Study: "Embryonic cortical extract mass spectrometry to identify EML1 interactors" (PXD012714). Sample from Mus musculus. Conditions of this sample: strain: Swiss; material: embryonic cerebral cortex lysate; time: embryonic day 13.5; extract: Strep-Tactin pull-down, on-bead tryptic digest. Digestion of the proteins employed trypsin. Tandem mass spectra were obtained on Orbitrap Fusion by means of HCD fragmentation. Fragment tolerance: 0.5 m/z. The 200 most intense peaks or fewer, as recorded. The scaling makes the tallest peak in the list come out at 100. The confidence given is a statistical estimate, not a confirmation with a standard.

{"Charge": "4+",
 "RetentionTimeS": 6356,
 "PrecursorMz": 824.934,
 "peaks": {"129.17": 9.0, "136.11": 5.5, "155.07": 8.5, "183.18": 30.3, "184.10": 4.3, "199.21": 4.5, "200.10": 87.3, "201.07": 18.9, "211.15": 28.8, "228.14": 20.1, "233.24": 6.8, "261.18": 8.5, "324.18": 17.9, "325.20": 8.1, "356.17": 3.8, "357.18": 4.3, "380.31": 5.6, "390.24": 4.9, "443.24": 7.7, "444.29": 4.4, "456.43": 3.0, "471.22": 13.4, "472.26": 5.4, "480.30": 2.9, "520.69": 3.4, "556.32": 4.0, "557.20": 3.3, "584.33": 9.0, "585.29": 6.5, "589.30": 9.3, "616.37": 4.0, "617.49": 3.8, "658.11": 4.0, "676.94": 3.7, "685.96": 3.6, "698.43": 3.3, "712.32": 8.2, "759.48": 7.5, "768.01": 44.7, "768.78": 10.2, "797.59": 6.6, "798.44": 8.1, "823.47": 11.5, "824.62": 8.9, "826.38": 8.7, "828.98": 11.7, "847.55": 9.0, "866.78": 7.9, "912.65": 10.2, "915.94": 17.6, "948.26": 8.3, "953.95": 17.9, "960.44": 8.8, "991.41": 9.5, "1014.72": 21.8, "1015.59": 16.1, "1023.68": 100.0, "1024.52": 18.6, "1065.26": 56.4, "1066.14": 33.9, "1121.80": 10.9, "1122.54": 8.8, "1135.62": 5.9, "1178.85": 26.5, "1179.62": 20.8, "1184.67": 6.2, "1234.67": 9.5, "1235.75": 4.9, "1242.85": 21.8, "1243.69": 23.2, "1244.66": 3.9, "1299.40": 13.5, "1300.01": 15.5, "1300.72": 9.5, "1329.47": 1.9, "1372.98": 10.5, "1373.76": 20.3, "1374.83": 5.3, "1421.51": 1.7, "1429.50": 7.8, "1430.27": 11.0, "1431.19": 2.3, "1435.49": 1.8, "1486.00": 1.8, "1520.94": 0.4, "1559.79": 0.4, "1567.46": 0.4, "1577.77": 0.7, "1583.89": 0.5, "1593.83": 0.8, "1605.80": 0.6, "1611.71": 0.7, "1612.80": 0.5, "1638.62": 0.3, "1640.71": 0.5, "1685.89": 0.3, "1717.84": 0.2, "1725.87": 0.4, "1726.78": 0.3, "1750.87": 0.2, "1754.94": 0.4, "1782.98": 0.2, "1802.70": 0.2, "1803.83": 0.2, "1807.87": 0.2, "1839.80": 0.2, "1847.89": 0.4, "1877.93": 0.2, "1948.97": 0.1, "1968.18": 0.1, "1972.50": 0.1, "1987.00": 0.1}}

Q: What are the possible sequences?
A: NIPLLFLQNITGFM[Oxidation]VGRDYEAEGIAKDGAK (0.99)

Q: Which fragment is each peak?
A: {"1023.68": "b18(2+)", "200.10": "a2 or y2-H2O", "211.15": "b2-NH3", "1243.69": "y23(2+)", "1014.72": "b18-H2O(2+)", "1373.76": "y25(2+)", "228.14": "b2", "953.95": "y26(3+)", "1300.01": "y24(2+)", "1430.27": "y26(2+)", "1234.67": "y12-NH3 or y23-H2O(2+)", "589.30": "y6", "129.17": "y1-H2O", "1122.54": "y21(2+)", "759.48": "y8", "380.31": "y8(2+)", "136.11": "imm Y", "390.24": "y4", "698.43": "b6", "480.30": "y10(2+)"}